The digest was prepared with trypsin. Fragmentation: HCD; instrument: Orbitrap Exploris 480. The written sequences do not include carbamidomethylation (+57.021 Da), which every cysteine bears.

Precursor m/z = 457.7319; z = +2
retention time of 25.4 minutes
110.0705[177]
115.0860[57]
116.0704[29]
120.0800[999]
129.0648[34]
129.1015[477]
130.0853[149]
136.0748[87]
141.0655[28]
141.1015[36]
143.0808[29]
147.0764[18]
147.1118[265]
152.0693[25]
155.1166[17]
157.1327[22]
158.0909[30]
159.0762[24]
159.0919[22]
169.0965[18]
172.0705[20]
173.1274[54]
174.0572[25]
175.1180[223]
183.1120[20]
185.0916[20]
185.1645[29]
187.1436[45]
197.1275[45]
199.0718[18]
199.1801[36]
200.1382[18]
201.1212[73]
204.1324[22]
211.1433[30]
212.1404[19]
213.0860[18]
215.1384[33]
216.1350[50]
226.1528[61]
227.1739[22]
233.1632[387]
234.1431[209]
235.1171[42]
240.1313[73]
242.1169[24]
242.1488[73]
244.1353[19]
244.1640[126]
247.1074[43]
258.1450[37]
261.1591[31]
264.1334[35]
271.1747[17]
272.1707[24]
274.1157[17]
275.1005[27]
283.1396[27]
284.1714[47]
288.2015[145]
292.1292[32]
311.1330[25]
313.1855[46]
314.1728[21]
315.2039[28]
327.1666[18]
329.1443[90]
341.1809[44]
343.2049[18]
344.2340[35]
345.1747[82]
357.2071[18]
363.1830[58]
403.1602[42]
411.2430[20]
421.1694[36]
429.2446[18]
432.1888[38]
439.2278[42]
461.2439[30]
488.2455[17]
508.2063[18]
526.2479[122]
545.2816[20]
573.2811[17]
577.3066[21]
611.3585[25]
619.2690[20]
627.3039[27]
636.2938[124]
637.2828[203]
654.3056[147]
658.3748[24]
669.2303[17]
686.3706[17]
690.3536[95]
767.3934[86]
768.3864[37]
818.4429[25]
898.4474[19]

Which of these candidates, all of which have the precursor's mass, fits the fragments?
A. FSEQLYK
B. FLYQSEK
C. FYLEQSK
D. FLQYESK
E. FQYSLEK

D

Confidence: 99%
Peak labels: 120.0800 is imm. F | 129.1015 is y1-H2O | 130.0853 is y1-NH3 | 136.0748 is imm. Y | 147.1118 is y1 | 216.1350 is y2-H2O | 233.1632 is a2 | 234.1431 is y2 | 242.1488 is LQ internal | 261.1591 is b2 | 264.1334 is QY-CO internal | 292.1292 is QY internal | 345.1747 is y3-H2O | 363.1830 is y3 | 403.1602 is QYE-H2O internal | 421.1694 is QYE internal | 526.2479 is y4 | 636.2938 is y5-H2O | 637.2828 is y5-NH3 | 654.3056 is y5 | 767.3934 is y6